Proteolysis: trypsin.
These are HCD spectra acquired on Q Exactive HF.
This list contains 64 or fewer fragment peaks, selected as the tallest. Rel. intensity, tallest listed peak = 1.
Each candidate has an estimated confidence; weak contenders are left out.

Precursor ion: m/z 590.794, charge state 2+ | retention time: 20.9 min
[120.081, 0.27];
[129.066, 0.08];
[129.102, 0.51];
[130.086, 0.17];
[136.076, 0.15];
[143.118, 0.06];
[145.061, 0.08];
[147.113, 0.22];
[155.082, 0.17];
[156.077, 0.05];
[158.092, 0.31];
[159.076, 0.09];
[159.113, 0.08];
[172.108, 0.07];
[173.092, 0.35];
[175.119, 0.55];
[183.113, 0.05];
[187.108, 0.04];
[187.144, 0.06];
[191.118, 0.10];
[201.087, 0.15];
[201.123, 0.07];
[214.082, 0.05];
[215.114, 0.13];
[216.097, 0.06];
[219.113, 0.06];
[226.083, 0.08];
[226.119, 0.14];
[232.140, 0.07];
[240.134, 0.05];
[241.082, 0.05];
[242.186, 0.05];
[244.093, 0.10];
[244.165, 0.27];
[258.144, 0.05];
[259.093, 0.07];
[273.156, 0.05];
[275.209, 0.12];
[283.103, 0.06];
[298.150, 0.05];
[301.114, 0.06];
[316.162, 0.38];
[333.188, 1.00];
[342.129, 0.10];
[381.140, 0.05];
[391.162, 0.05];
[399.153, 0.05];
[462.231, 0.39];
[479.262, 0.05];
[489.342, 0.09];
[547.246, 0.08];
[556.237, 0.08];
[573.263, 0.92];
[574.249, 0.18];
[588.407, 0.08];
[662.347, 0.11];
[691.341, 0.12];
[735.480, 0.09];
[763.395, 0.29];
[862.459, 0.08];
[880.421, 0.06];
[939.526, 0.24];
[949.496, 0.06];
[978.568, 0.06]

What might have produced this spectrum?
SGSSVTSLEGTR
Assignment confidence: 0.99
Lower-ranked matches: -

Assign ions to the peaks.
175.119 is y1, 333.188 is y3, 462.231 is y4, 662.347 is y6, 763.395 is y7, 862.459 is y8, 949.496 is y9, 145.061 is b2, 158.092 is y1-NH3, 316.162 is y3-NH3, 214.082 is b3-H2O, 301.114 is b4-H2O

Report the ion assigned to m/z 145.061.
m/z 145.061: b2, the first 2 residues (SG), charge 1+.

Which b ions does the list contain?
b2.

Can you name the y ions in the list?
y1, y3, y4, y6, y7, y8 and y9.

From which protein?
Protein NDRG1 (Ndrg1, Q62433), residues 330 to 341.